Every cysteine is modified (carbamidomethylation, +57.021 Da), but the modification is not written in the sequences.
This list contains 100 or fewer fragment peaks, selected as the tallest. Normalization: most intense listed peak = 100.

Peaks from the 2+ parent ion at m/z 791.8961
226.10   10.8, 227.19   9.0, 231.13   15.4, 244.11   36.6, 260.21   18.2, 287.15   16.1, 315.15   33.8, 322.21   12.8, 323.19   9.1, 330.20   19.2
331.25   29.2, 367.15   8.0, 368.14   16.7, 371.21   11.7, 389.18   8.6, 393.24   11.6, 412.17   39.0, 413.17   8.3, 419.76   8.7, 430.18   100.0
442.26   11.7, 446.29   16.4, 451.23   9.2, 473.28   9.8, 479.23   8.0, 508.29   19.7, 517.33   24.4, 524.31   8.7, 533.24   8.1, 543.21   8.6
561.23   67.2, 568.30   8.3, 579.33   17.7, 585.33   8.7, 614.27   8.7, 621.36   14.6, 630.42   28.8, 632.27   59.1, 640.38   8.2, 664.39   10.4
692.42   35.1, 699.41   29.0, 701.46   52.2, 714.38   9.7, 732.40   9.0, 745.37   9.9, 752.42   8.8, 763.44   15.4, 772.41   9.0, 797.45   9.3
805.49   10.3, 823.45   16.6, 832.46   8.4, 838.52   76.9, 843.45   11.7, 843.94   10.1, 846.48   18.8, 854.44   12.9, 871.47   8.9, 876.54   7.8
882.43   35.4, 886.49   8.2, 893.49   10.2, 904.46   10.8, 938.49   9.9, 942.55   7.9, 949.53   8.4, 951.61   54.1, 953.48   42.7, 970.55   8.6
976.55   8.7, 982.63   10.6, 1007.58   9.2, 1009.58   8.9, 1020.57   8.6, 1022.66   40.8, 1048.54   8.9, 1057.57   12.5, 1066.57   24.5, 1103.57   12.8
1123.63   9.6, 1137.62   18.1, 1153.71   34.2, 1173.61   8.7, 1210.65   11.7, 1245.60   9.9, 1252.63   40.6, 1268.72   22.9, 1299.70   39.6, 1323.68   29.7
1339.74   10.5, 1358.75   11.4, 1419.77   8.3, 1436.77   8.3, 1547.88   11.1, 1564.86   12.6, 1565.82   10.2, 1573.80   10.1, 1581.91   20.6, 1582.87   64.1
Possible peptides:
  (+27.99)-TNADMALHALADALK	fair, 80%
  T(+27.99)NADMALHALADALK	speculative, 5%
Localization is not certain.
Source protein: Alanine--glyoxylate aminotransferase (AGXT, A0A671UVS9)
Annotation for the leading candidate: {"226.10": "b2-H2O", "244.11": "b2", "260.21": "y2", "287.15": "a3", "315.15": "b3", "331.25": "y3", "412.17": "b4-H2O", "419.76": "y8^2", "430.18": "b4", "446.29": "y4", "517.33": "y5", "533.24": "a5", "543.21": "b5-H2O", "561.23": "b5", "614.27": "b6-H2O", "630.42": "y6", "632.27": "b6", "701.46": "y7", "745.37": "b7", "838.52": "y8", "854.44": "a8", "882.43": "b8", "951.61": "y9", "953.48": "b9", "1022.66": "y10", "1048.54": "b10-H2O", "1066.57": "b10", "1137.62": "b11", "1153.71": "y11", "1252.63": "b12", "1268.72": "y12", "1323.68": "b13", "1339.74": "y13", "1419.77": "b14-NH3", "1436.77": "b14"}

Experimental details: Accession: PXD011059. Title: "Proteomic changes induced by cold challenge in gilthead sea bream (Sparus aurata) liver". Sample origin: Sparus aurata. Sample details: material: liver (pool of three fish); time: t1 (end of 4-week cooling to 11 °C); medium: experimental feed formulation; setting: recirculating aquaculture system tanks; extract: urea/thiourea/CHAPS protein extract, filter-aided tryptic digest. The sample was digested using trypsin. Data were collected on Q-Tof Ultima. Fragments were measured at unit resolution, so match them within 0.5 m/z.